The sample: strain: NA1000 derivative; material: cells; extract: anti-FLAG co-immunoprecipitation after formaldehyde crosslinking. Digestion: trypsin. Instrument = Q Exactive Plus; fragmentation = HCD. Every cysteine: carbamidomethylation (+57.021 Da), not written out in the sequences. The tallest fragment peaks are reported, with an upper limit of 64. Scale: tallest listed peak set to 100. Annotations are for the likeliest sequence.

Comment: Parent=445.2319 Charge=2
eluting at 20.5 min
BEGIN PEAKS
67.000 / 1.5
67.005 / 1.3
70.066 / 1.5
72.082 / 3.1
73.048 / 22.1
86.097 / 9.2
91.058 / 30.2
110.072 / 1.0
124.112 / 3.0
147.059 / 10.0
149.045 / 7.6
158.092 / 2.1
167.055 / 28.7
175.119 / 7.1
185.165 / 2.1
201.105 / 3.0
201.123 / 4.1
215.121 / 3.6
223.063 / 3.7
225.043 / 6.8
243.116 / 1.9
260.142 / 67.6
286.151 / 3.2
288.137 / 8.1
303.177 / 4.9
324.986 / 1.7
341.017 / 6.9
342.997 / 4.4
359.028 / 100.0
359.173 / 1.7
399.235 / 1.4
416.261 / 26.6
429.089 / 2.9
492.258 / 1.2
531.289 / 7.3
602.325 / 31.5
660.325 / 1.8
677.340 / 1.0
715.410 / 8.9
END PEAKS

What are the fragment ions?
260.14: a2; 602.33: y6; 416.26: y4; 147.06: a1; 86.10: immonium L/I; 715.41: y7; 288.14: b2; 531.29: y5; 175.12: y1; 303.18: y3; 286.15: y3-NH3; 158.09: y1-NH3; 359.17: b3; 399.24: y4-NH3

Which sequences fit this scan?
[Carbamyl]-MLADIGAR
Match confidence: 90%
Close rivals: none found